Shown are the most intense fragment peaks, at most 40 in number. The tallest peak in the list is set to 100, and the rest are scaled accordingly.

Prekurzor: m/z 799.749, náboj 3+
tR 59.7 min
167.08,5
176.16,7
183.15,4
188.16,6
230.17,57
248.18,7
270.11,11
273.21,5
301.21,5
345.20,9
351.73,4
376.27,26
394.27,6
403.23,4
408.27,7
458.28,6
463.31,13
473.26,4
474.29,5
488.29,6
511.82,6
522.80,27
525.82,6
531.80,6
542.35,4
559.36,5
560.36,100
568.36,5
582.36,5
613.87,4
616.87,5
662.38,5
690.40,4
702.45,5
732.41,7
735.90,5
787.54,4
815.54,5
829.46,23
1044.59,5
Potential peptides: {"[+229.1629]-DK[+229.1629]LC[+57.0215]S[+79.9663]PLSEPGDPSK[+229.1629]": "fairly high", "[+229.1629]-DK[+229.1629]LC[+57.0215]SPLS[+79.9663]EPGDPSK[+229.1629]": "very low"}
The peaks do not settle the modification site.
Modified residues: a TMT 6/10/11-plex tag on the N-terminus, a TMT 6/10/11-plex tag on K2, carbamidomethylation on C4, phosphorylation on S5 and a TMT 6/10/11-plex tag on K15 | Protein match: Zinc finger protein 318 (ZNF318, Q5VUA4) | Residues: 2185-2199 | Protein's organism: Homo sapiens | Neutral mass: 2396.225 Da | Residues the ladder does not order: S5-E9, G11-D12
Fragment ions, assuming the first:
  376.27 y1
  463.31 y2
  560.36 y3
  732.41 y5
  829.46 y6
  345.20 b1
  702.45 b2
  351.73 b2^2
  815.54 b3
  408.27 b3^2
  488.29 b4^2
  542.35 y3-H2O
  1044.59 b5-H3PO4
  522.80 b5-H3PO4^2
  735.90 b9-H3PO4^2
  787.54 a3
  270.11 internal PGD
  230.17 tag ion

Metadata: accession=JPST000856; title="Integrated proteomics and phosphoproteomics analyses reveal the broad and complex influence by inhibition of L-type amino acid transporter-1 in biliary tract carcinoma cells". Taxon: Homo sapiens. Sample conditions: strain: KKU-100; material: biliary tract cancer cells; extract: IMAC phosphopeptide enrichment. The digesting enzyme was trypsin. Acquired on Q Exactive.